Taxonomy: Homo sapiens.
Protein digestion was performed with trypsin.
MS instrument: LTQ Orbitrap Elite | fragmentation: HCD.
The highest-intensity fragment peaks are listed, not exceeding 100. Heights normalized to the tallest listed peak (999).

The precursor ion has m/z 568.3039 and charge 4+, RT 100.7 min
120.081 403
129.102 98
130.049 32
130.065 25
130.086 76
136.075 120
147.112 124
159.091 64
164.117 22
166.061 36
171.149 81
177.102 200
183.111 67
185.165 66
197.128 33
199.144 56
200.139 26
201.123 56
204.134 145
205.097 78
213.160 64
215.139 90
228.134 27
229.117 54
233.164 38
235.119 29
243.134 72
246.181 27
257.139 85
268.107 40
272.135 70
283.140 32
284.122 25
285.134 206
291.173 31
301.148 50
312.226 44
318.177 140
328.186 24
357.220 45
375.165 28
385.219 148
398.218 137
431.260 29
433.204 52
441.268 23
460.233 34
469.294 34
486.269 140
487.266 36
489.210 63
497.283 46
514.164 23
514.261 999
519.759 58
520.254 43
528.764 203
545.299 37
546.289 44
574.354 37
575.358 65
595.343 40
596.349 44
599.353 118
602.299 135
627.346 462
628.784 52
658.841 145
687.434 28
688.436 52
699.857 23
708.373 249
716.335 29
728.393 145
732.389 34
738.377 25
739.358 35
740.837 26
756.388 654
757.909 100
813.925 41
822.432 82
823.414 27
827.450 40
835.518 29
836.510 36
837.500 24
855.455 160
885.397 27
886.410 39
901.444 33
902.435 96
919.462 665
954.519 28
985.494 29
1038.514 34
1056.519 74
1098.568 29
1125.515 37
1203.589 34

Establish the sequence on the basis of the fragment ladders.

The precursor is at m/z 568.3039, its charge is 4+, and its neutral mass is 2269.186 Da.

Start at 19.018 (water plus a proton) and follow the y series from the C-terminus:
y1 147.112: +128.094 = K
y2 204.134: +57.022 = G
y3 318.177: +114.043 = N
y4 431.260: +113.083 = L/I
y5 545.299: +114.039 = N
y6 708.373: +163.074 = Y
y8 919.462: +211.089 = maybe N + P; order not shown
y9 1056.519: +137.057 = H
y10 1203.589: +147.070 = F
Step from the final y ion to the whole peptide (MH+): 1066.60 = an unresolved gap

b series | from N-terminus | start H+ (1.007):
b2 272.135: +271.128 = maybe D + R; order not shown
b3 385.219: +113.084 = L/I
b4 514.261: +129.042 = E
b5 627.346: +113.085 = L/I
b6 756.388: +129.042 = E
b7 855.455: +99.067 = V
b8 954.519: +99.064 = V

Across the two ladders, b 954.519 to the complement of y 1203.589: 113.09 = L/I

These singly charged ions give only part of the sequence: {271.128}LELEVVLFH{211.089}YNLNGK. I and L are not distinguished.

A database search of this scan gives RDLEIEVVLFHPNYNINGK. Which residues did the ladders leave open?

Gap 271.128 -> RD (271.128)
Gap 211.089 -> PN (211.096)
Total: 2269.186 Da calculated, 2269.186 Da from the precursor.

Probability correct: 99%
Peak labels:
147.112: y1
204.134: y2
318.177: y3
431.260: y4
545.299: y5
708.373: y6
919.462: y8
460.233: y8^2+
1056.519: y9
528.764: y9^2+
1203.589: y10
602.299: y10^2+
658.841: y11^2+
757.909: y13^2+
822.432: y14^2+
272.135: b2
385.219: b3
514.261: b4
627.346: b5
756.388: b6
855.455: b7
954.519: b8
129.102: y1-H2O
130.086: y1-NH3
301.148: y3-NH3
902.435: y8-NH3
520.254: y9-NH3^2+
699.857: y12-NH3^2+
738.377: b6-H2O
739.358: b6-NH3
357.220: a3
486.269: a4
599.353: a5
728.393: a6
171.149: internal-VV-CO
185.165: internal-VL-CO
199.144: internal-VV
200.139: internal-NI-CO
201.123: internal-DL-CO
213.160: internal-VL
215.139: internal-LE-CO
228.134: internal-NI
229.117: internal-DL
235.119: internal-HP
243.134: internal-LE
257.139: internal-FH-CO
285.134: internal-FH
312.226: internal-VVL
328.186: internal-EVV
375.165: internal-PNY
398.218: internal-LFH
441.268: internal-IEVV
489.210: internal-PNYN
497.283: internal-VLFH
716.335: internal-PNYNIN
120.081: F immonium
136.075: Y immonium